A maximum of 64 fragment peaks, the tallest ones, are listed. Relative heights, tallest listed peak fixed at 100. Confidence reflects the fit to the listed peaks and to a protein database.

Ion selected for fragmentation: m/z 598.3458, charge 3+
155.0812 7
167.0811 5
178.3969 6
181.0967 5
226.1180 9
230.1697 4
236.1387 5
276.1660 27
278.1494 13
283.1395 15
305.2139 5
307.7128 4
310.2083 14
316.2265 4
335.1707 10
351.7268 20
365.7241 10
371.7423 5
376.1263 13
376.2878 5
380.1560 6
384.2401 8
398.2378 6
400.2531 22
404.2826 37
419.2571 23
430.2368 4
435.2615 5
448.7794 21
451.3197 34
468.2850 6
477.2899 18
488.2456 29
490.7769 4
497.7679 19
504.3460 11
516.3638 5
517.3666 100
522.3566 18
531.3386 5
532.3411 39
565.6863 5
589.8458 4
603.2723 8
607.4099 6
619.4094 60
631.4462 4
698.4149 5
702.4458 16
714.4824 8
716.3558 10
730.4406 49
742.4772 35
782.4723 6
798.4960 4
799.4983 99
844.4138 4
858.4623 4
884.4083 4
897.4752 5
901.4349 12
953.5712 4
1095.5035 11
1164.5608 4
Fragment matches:
ion	m/z
int GP	155.0812
int PQ	226.1180
int PQG	283.1395
cleaved tag	305.2139
y_3++	310.2083
y_4-H3PO4++	351.7268
int PPT(ph)	376.1263
a_1	376.2878
y_5-H3PO4++	400.2531
b_1	404.2826
y_6-H3PO4++	448.7794
y_1	451.3197
y_7-H3PO4++	477.2899
y_6++	497.7679
y_2-H2O	504.3460
b_2	517.3666
y_2	522.3566
precursor-H3PO4+++	565.6863
y_9-H3PO4++	589.8458
y_3	619.4094
y_4-H3PO4	702.4458
a_4	714.4824
b_4	742.4772
b_5-NH3	782.4723
b_5	799.4983
y_5	897.4752
y_7-H3PO4	953.5712
Peptide: (tmtpro)-VLPQGPPT(ph)PAK(tmtpro) (confidence 99%)
Chemical formula: C67[13C]14H136N15[15N]4O23P | Theoretical neutral mass: 1792.0145 Da | Error: +0.6 ppm | Bond coverage: 8 of 10 | Protein match: Codanin-1 (CDAN1, Q8IWY9) | Measured neutral mass: 1792.016 Da | Stretches of unproven order: P3-Q4, P7-T8

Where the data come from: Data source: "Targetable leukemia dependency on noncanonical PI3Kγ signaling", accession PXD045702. Origin (species): Homo sapiens. The sample: extract: phosphopeptide enrichment (Fe-NTA). The proteins had been digested by trypsin. How were the spectra acquired? On Orbitrap Fusion Lumos, using HCD.